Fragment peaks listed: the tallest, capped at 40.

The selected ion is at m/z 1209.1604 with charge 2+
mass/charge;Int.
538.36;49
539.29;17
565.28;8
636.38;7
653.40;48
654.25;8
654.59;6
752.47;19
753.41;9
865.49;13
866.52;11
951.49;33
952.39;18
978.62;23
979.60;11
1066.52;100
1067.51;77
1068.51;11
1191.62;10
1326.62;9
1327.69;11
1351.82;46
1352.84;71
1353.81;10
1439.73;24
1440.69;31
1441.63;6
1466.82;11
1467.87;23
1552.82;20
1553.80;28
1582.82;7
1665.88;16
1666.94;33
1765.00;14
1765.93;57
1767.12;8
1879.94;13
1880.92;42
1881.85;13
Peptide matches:
1. [+304.2071]-MEASLDDPYILIVN[+0.9840]SK[+304.2071] - 99%
Mods: a TMTpro tag on the N-terminus, deamidation on N14 and a TMTpro tag on K16
Calculated mass: 2416.3057 Da
Precursor mass error: +0.2 ppm
Explained intensity: 60%
Bonds covered: 9 of 15
Taxon: Streptomyces formicae
Assigned peaks:
538.36 y2
539.29 y2 13C
565.28 b2
653.40 y3
654.25 y3 13C
752.47 y4
753.41 y4 13C
865.49 y5
951.49 b6
952.39 b6 13C
978.62 y6
979.60 y6 13C
1066.52 b7
1067.51 b7 13C
1326.62 b9
1351.82 y9
1439.73 b10
1466.82 y10
1552.82 b11
1665.88 b12
1765.00 b13 or y13-NH3
1879.94 b14

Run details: The material is from Streptomyces formicae. Conditions of this sample: material: whole-cell biomass; medium: SFM agar; time: 5 days growth. Enzymatic digestion was performed using trypsin. Spectra were recorded on Orbitrap Eclipse using CID fragmentation. The fragment scans are low resolution (about ±0.5 m/z).